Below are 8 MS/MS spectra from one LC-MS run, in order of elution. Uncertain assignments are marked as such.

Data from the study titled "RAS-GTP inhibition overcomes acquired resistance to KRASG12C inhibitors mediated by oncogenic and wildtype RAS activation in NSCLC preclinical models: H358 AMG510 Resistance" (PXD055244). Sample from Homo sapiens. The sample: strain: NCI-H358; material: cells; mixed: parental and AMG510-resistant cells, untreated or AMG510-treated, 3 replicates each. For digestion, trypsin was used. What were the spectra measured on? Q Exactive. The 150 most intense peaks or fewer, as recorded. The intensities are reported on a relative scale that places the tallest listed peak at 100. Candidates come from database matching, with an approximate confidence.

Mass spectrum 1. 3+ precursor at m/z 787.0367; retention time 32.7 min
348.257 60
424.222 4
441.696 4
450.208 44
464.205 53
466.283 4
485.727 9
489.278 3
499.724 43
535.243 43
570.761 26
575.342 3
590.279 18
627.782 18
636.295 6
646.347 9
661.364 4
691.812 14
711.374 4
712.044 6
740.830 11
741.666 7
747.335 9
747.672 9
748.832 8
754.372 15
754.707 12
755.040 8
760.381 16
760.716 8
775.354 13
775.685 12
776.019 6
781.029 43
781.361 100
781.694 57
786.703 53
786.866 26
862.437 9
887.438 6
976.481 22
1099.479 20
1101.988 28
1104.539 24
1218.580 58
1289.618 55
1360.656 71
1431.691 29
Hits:
1. [TMTpro]-QY[Phospho]NHAAANQNSNATSNIR at M+1	99%
Theoretical neutral mass: 2357.0834 Da
From protein: USP6 N-terminal-like protein (USP6NL, Q92738)
Measured neutral mass: 2358.088 Da (M+1 peak)
Peak identities: {"464.205": "b4^2", "489.278": "y4", "499.724": "b5^2", "535.243": "b6^2", "570.761": "b7^2", "627.782": "b8^2", "661.364": "y6", "691.812": "b9^2", "748.832": "b10^2", "781.029": "precursor-NH3^3", "781.361": "precursor-NH3^3+i", "781.694": "precursor-NH3^3+2i", "786.703": "precursor^3", "862.437": "y8", "976.481": "y9", "1104.539": "y10", "1218.580": "y11", "1289.618": "y12", "1360.656": "y13", "1431.691": "y14"}

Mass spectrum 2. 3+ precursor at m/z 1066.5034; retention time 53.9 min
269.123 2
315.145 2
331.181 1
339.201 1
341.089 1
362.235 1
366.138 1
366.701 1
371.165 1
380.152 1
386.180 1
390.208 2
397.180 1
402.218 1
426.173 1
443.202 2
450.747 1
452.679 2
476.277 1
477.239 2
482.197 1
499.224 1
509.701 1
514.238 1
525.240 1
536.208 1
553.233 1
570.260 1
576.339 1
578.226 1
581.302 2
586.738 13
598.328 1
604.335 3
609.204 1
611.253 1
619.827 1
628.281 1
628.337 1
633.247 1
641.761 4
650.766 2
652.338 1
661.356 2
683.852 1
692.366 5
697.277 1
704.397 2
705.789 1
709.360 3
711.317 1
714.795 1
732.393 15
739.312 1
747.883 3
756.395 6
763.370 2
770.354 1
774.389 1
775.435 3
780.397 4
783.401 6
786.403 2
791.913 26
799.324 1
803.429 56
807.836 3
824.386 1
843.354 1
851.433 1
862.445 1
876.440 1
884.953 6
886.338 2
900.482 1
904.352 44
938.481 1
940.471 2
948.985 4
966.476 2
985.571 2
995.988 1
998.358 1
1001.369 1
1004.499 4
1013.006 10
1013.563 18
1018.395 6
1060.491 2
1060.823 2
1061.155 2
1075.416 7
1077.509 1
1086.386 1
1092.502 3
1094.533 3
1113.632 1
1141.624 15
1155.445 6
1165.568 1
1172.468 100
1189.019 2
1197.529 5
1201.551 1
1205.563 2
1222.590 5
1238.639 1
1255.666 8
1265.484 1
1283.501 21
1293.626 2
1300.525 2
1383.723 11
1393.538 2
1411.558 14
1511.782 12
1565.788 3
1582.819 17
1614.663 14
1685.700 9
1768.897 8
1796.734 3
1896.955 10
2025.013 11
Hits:
1. [TMTpro]-GNQGAAPIQNQQAWQQPGNPY[Phospho]SSSQR at M+1	99%
Theoretical neutral mass: 3195.4808 Da
From protein: Cysteine-rich tail protein 1 (CYSRT1, A8MQ03)
Measured neutral mass: 3196.488 Da (M+1 peak)
Peak identities: {"269.123": "int(PGN)", "315.145": "int(WQ)", "339.201": "int(PIQ)", "341.089": "int(PY[Phospho])", "362.235": "b1", "371.165": "int(QNQ)", "386.180": "int(QAW)", "390.208": "y3", "397.180": "int(QPGN)", "443.202": "int(WQQ)", "452.679": "y7^2", "476.277": "b2", "477.239": "y4", "499.224": "int(QNQQ)", "509.701": "y8^2", "514.238": "int(QQAW)", "576.339": "a3", "578.226": "y10-NH3^2", "581.302": "int(PIQNQ)", "586.738": "y10^2", "604.335": "b3", "609.204": "int(PGNPY[Phospho])", "641.761": "y11-H2O^2", "650.766": "y11^2", "661.356": "b4", "704.397": "a5", "705.789": "y12-H2O^2", "709.360": "int(PIQNQQ)", "714.795": "y12^2", "732.393": "b5", "775.435": "a6", "786.403": "b6-NH3", "799.324": "y13-NH3^2", "803.429": "b6", "807.836": "y13^2", "843.354": "y14^2", "886.338": "y7-H2O", "900.482": "b7", "904.352": "y7", "985.571": "a8", "1001.369": "y8-NH3", "1013.563": "b8", "1018.395": "y8", "1060.491": "precursor-NH3^3", "1060.823": "precursor-NH3^3+i", "1061.155": "precursor-NH3^3+2i", "1075.416": "y9", "1113.632": "a9", "1141.624": "b9", "1155.445": "y10-NH3", "1172.468": "y10", "1189.019": "y20-NH3^2", "1197.529": "y20^2", "1238.639": "b10-NH3", "1255.666": "b10", "1283.501": "y11-NH3", "1300.525": "y11", "1383.723": "b11", "1411.558": "y12-NH3", "1511.782": "b12", "1565.788": "b13-NH3", "1582.819": "b13", "1614.663": "y13", "1685.700": "y14", "1768.897": "b14", "1796.734": "y15-NH3", "1896.955": "b15", "2025.013": "b16"}

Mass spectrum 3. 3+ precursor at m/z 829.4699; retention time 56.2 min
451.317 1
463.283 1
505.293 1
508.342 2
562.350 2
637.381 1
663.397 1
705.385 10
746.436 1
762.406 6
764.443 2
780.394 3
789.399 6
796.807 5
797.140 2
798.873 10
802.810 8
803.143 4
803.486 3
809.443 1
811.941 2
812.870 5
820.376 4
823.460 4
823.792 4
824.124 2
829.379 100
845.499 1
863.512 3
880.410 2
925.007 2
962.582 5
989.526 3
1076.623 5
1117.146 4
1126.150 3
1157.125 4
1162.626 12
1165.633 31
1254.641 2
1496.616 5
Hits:
1. [TMTpro]-SAVTTVVNPK[TMTpro]Y[Phospho]EGK[TMTpro] at M+1	99%
Theoretical neutral mass: 2484.3811 Da
From protein: Integrin beta-1 (ITGB1, P05556)
Measured neutral mass: 2485.388 Da (M+1 peak)
Peak identities: {"451.317": "y1", "463.283": "b2", "508.342": "y2", "562.350": "b3", "637.381": "y3", "663.397": "b4", "705.385": "y6^2", "746.436": "b5-H2O", "762.406": "y7^2", "764.443": "b5", "811.941": "y8^2", "823.460": "precursor-NH3^3", "823.792": "precursor-NH3^3+i", "824.124": "precursor-NH3^3+2i", "845.499": "b6-H2O", "863.512": "b6", "880.410": "y4", "925.007": "b11^2", "962.582": "b7", "989.526": "b12^2", "1076.623": "b8"}

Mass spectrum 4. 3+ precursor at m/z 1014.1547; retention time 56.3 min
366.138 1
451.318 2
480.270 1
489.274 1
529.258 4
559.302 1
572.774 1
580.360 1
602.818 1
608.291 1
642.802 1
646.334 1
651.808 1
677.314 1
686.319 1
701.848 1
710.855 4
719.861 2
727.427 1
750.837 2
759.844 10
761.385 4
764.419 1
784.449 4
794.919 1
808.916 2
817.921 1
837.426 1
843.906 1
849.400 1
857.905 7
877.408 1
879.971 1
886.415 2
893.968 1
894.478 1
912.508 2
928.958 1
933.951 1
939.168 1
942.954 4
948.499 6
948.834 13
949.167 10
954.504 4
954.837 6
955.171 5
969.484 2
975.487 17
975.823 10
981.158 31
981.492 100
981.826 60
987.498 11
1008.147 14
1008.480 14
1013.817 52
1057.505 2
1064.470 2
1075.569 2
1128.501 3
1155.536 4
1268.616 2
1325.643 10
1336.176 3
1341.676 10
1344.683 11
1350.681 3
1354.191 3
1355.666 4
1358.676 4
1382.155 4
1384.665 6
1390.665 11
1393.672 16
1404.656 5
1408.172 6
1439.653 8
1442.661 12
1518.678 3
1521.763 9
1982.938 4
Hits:
1. [TMTpro]-AS[Phospho]RRSDSASSEPVGIY[Phospho]QGFEK[TMTpro] at M+1	60%
2. [TMTpro]-ASRRS[Phospho]DSASSEPVGIY[Phospho]QGFEK[TMTpro] at M+1	40%
From protein: Protein kinase C delta type (PRKCD, Q05655)
Measured neutral mass: 3039.442 Da (M+1 peak)
Peak identities, assuming the first: {"451.318": "y1", "480.270": "b6-H3PO4^2", "529.258": "b6^2", "559.302": "b8-H3PO4^2", "572.774": "b7^2", "580.360": "y2", "602.818": "b9-H3PO4^2", "608.291": "b8^2", "642.802": "b9-H2O^2", "646.334": "b10-H3PO4^2", "651.808": "b9^2", "686.319": "b10-H2O^2", "710.855": "b11-H3PO4^2", "727.427": "y3", "750.837": "b11-H2O^2", "759.844": "b11^2", "761.385": "y10^2", "784.449": "y4", "808.916": "b13-H3PO4^2", "857.905": "b13^2", "877.408": "b14-H2O^2", "886.415": "b14^2", "893.968": "b15-H3PO4^2", "912.508": "y5", "933.951": "b15-H2O^2", "942.954": "b15^2", "981.158": "precursor-H3PO4^3", "981.492": "precursor-H3PO4^3+i", "981.826": "precursor-H3PO4^3+2i", "1008.147": "precursor-NH3^3", "1008.480": "precursor-NH3^3+i", "1013.817": "precursor^3", "1057.505": "b6", "1064.470": "b16^2", "1128.501": "b17^2", "1155.536": "y6", "1268.616": "y7", "1325.643": "y8", "1518.678": "b11", "1521.763": "y10", "1982.938": "y15"}

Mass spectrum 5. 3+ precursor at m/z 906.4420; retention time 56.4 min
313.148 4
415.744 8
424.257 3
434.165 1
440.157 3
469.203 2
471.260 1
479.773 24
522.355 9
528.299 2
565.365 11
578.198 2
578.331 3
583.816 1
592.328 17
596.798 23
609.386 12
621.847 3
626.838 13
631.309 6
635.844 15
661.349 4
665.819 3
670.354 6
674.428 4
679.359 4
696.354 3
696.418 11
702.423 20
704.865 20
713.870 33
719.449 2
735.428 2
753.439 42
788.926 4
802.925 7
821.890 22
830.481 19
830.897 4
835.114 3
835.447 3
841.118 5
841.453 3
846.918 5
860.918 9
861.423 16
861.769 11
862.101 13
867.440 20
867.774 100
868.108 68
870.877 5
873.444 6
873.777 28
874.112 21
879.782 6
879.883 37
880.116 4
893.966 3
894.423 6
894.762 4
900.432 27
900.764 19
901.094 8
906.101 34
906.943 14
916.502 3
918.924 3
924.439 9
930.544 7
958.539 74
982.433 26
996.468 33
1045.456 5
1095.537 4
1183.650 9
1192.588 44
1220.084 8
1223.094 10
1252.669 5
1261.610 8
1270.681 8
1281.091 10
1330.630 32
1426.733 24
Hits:
1. [TMTpro]-FIHQQPQSSS[Phospho]PVY[Phospho]GSSAK[TMTpro] at M+1	98%
Theoretical neutral mass: 2715.2956 Da
From protein: Paxillin (PXN, P49023)
Measured neutral mass: 2716.304 Da (M+1 peak)
Peak identities: {"313.148": "int(PQS)", "415.744": "b4^2", "440.157": "int(PVY[Phospho])", "471.260": "b5-NH3^2", "479.773": "b5^2", "522.355": "y2", "528.299": "b6^2", "565.365": "b2", "583.816": "b7-NH3^2", "592.328": "b7^2", "596.798": "y8^2", "609.386": "y3", "626.838": "b8-H2O^2", "631.309": "y9-H3PO4^2", "635.844": "b8^2", "670.354": "b9-H2O^2", "674.428": "a3", "679.359": "b9^2", "696.418": "y4", "702.423": "b3", "713.870": "b10-H3PO4^2", "735.428": "y5-H2O", "753.439": "y5", "830.481": "b4", "830.897": "y13-H3PO4^2", "860.918": "b12^2", "861.423": "b12^2+i", "870.877": "y13-H2O^2", "873.444": "precursor-H3PO4^3", "873.777": "precursor-H3PO4^3+i", "874.112": "precursor-H3PO4^3+2i", "879.883": "y13^2", "900.432": "precursor-NH3^3", "900.764": "precursor-NH3^3+i", "901.094": "precursor-NH3^3+2i", "906.101": "precursor^3", "930.544": "a5", "958.539": "b5", "982.433": "b13^2", "996.468": "y6", "1045.456": "b15-H2O^2", "1095.537": "y7", "1183.650": "b7", "1192.588": "y8", "1252.669": "b8-H2O", "1261.610": "y9-H3PO4", "1270.681": "b8", "1426.733": "b10-H3PO4"}

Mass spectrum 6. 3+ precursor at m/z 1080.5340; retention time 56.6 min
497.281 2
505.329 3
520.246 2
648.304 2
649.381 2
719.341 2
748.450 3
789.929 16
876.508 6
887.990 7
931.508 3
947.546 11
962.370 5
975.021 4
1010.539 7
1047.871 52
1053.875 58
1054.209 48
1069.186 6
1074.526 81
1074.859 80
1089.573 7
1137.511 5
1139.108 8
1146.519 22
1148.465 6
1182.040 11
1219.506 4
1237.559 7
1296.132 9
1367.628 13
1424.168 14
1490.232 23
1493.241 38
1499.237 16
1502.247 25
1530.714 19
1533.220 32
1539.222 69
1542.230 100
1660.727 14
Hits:
1. [TMTpro]-SLGSVQAPSYGARPVSSAASVY[Phospho]AGAGGSGSR at M+1	99%
Theoretical neutral mass: 3237.5740 Da
From protein: Keratin, type I cytoskeletal 18 (KRT18, P05783)
Measured neutral mass: 3238.580 Da (M+1 peak)
Peak identities: {"505.329": "b2", "520.246": "y6", "648.304": "y8", "649.381": "b4", "719.341": "y9", "748.450": "b5", "789.929": "b13^2", "876.508": "b6", "887.990": "b15^2", "931.508": "b16^2", "947.546": "b7", "962.370": "y10", "975.021": "b17^2", "1010.539": "b18^2", "1074.526": "precursor-NH3^3", "1074.859": "precursor-NH3^3+i", "1089.573": "b20^2", "1137.511": "y24-H2O^2", "1139.108": "b21^2", "1146.519": "y24^2", "1148.465": "y12", "1182.040": "y25^2", "1219.506": "y13", "1237.559": "y26-NH3^2", "1296.132": "b23^2", "1367.628": "y29^2", "1424.168": "y30^2", "1660.727": "y18"}

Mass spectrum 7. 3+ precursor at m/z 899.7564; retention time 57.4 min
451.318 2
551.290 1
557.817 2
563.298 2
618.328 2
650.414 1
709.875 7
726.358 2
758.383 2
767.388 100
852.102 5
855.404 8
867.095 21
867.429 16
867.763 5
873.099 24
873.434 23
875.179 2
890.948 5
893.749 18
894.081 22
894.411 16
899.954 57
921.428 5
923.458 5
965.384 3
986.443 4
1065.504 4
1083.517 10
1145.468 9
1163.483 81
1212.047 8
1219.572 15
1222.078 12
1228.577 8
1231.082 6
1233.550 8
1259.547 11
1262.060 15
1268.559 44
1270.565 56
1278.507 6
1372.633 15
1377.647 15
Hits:
1. [TMTpro]-EEYEMK[TMTpro]DPTNGY[Phospho]YNVR at M+1	90%
2. [TMTpro]-EEYEMK[TMTpro]DPTNGYY[Phospho]NVR at M+1	5%
Theoretical neutral mass: 2695.2486 Da
From protein: Kin of IRRE-like protein 1 (KIRREL1, Q96J84)
Measured neutral mass: 2696.247 Da (M+1 peak)
Peak identities, assuming the first: {"551.290": "y4", "563.298": "b2", "709.875": "b6^2", "726.358": "b3", "758.383": "b7-H2O^2", "767.388": "b7^2", "855.404": "b4", "893.749": "precursor-NH3^3", "894.081": "precursor-NH3^3+i", "894.411": "precursor-NH3^3+2i", "921.428": "y12^2", "923.458": "b10^2", "965.384": "y7", "986.443": "b5", "1145.468": "y9-H2O", "1163.483": "y9", "1212.047": "b14^2", "1278.507": "y10"}

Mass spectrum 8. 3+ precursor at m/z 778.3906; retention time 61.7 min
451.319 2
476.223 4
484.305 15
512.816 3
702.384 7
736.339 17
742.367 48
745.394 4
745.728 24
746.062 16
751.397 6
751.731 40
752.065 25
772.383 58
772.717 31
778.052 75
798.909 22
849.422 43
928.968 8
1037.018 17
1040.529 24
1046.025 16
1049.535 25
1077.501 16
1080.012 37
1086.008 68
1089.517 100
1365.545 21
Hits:
1. [TMTpro]-K[TMTpro]TEGTY[Phospho]DLPYWDR at M+1	75%
Measured neutral mass: 2332.150 Da (M+1 peak)
Peak identities: {"476.223": "y3", "484.305": "b3^2", "512.816": "b4^2", "736.339": "y5", "742.367": "b7^2", "745.394": "precursor-H3PO4^3", "745.728": "precursor-H3PO4^3+i", "746.062": "precursor-H3PO4^3+2i", "772.383": "precursor-NH3^3", "772.717": "precursor-NH3^3+i", "778.052": "precursor^3", "798.909": "b8^2", "849.422": "y6", "928.968": "b10^2", "1365.545": "y10"}